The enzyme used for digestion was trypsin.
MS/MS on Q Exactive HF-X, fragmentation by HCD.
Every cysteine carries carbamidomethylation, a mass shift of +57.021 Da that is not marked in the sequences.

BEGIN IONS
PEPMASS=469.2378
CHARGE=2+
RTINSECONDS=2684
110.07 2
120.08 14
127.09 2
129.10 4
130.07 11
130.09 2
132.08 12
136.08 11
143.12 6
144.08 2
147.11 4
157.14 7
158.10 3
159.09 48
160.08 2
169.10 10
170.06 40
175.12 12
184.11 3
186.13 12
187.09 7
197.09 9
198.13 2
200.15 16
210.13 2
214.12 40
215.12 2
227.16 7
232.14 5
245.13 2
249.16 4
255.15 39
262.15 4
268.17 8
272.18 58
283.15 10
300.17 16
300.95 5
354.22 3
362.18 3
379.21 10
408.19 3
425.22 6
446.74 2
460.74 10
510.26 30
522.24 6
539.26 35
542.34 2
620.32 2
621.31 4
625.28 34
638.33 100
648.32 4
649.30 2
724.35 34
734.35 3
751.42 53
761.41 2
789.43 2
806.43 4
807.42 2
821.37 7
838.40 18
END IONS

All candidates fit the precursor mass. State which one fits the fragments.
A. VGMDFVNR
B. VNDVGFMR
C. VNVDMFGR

Result: C, VNVDMFGR. Matched b and y ions per candidate: 3 for A, 5 for B and 8 for C.

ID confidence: confident
Annotation: b2 at 214.12; y5 at 625.28; y6 at 724.35; y4 at 510.26; y7 at 838.40; imm F at 120.08; y1 at 175.12; a2 at 186.13; y3 at 379.21; b2-NH3 at 197.09; y7-NH3 at 821.37; y2 at 232.14; y1-NH3 at 158.10; y3-NH3 at 362.18
Looks chimeric with: WLVNYSR, 2+, precursor 469.25. Ions: y2 at 262.15; b2 at 300.17; y3 at 425.22; y4 at 539.26; y5 at 638.33; y6 at 751.42